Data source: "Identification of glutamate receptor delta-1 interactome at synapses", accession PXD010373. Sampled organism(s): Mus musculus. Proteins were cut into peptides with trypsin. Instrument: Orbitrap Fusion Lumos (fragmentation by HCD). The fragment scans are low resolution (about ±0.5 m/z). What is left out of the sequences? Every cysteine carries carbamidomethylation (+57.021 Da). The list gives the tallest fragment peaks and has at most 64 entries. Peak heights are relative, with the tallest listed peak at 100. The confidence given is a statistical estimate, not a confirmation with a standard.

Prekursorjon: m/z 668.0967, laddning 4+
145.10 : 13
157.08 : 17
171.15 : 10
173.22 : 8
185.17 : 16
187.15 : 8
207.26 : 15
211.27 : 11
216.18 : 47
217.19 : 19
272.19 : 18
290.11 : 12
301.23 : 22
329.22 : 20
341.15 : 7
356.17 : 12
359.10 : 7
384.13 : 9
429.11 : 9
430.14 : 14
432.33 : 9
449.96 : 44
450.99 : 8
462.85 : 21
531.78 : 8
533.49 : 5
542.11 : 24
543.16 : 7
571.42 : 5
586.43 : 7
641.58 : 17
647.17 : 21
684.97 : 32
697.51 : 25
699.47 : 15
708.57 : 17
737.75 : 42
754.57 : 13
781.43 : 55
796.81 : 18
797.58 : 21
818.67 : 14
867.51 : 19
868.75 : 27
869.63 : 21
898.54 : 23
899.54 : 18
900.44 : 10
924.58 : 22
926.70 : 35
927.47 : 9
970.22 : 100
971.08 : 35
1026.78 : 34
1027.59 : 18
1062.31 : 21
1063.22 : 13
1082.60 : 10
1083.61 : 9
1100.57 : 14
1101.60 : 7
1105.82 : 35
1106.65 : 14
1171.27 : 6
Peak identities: 867.51 is y8; 818.67 is y14++; 926.70 is y16++; 970.22 is y17++; 647.17 is y17+++; 1026.78 is y18++; 684.97 is y18+++; 1062.31 is y19++; 708.57 is y19+++; 1105.82 is y20++; 737.75 is y20+++; 145.10 is b2; 216.18 is b3; 329.22 is b4; 157.08 is y1-H2O or y2++; 697.51 is y6 or y12++
Interpretation: SGAIMSALSDTEIQREIGISNALHR - firm
Modifications: none; Monoisotopic mass: 2668.3603 Da; Mass error: -1.0 ppm; Intensity explained: 40%; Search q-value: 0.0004; Protein match: Liprin-alpha 4 (Ppfia4, B8QI36); Location: 858-882; Protein's organism: Mus musculus; Measured neutral mass: 2668.358 Da; Residues the ladder does not order: S1-G2, D10-T11, E12-I17, G18-R25